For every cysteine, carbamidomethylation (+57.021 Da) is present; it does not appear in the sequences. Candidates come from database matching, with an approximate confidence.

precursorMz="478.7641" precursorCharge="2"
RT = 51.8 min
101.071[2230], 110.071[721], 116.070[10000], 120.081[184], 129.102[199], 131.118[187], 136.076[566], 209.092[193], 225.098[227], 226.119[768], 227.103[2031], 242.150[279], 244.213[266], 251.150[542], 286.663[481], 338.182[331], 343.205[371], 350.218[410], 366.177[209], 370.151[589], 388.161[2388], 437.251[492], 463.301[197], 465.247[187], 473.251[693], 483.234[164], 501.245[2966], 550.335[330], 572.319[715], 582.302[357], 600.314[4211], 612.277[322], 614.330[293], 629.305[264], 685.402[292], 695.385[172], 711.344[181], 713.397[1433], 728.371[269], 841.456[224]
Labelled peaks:
  116.070 y1
  388.161 b3
  501.245 b4
  600.314 b5
  713.397 b6
  841.456 b7
  226.119 y2-H2O
  227.103 y2-NH3
  370.151 b3-H2O
  483.234 b4-H2O
  582.302 b5-H2O
  695.385 b6-H2O
  473.251 a4
  572.319 a5
  685.402 a6
  225.098 SH internal
  242.150 IQ internal
  251.150 HL internal
  338.182 SHL internal
  350.218 HLV internal
  437.251 SHLV internal
  463.301 HLVI internal
  101.071 imm(Q)
  110.071 imm(H)
  136.076 imm(Y)
Candidates:
  YSHLVIQP	probable, 95%
Modified residues: none
Calculated monoisotopic mass: 955.5127 Da
Matched intensity: 89%
Bonds covered: 5 of 7
From protein: Acetyl-CoA synthetase, putative (EHI_178960, C4LUV9)
Position in protein: 706-713
Precursor neutral mass: 955.514 Da

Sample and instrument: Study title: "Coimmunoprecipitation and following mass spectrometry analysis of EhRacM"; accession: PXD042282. Organism of origin: Entamoeba histolytica HM-1:IMSS. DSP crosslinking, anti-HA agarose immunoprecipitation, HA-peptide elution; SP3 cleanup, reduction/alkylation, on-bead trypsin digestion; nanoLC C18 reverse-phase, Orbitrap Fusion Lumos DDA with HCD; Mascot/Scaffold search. Conditions of this sample: strain: HM-1:IMSS; material: trophozoites; genotype: HA-EhRacM overexpression; treatment: DSP crosslinking; medium: BIS medium; extract: anti-HA co-immunoprecipitation eluate. Proteins were proteolysed with trypsin. Measured on Orbitrap Fusion Lumos.